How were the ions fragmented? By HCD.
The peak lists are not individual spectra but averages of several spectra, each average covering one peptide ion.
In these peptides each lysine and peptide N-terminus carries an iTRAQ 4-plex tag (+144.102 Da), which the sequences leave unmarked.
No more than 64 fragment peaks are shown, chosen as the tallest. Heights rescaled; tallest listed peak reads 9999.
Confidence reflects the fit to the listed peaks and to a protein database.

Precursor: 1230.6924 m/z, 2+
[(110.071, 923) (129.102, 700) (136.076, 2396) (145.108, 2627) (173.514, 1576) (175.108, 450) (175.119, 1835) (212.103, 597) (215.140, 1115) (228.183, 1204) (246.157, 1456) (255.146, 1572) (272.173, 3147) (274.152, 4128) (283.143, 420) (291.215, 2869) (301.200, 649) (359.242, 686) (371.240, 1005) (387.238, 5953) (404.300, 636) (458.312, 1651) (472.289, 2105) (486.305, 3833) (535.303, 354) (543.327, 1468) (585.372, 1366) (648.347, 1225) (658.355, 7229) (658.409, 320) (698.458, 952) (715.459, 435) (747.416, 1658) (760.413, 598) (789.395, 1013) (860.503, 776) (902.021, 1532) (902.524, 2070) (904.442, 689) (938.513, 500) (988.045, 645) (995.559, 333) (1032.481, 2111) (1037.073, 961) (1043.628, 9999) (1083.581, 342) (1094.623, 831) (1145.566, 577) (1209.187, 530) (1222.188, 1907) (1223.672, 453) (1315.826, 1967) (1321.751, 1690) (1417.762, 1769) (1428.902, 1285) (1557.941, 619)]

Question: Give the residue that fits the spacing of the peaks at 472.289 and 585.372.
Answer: The separation is 113.083, consistent with leucine or isoleucine (L/I) at residue mass 113.084.

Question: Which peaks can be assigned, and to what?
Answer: 145.108 tag ion; 175.119 y1+; 215.140 int. IT; 246.157 a1+; 255.146 y2-NH3+; 272.173 y2+; 274.152 b1+; 359.242 a2+; 371.240 y3+; 387.238 b2+; 458.312 a3+; 472.289 y4+; 486.305 b3+; 543.327 b4+; 585.372 y5+; 658.355 b5+; 658.409 y10++; 698.458 y6+; 789.395 b6+; 902.021 y14++; 902.524 y14++ 13C; 938.513 b14++; 988.045 y16++; 1032.481 b8+; 1037.073 b16-NH3++; 1043.628 y9+; 1145.566 b9+; 1222.188 p-NH3++; 1315.826 y10+; 1417.762 b10+; 1428.902 y11+; 1557.941 y12+

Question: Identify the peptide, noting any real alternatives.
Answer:
1. ELVGDMNELKPTFLITVPR	very high

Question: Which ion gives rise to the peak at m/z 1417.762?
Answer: Ion b10+ is the peak at m/z 1417.762: the first 10 residues (ELVGDMNELK), charge 1+.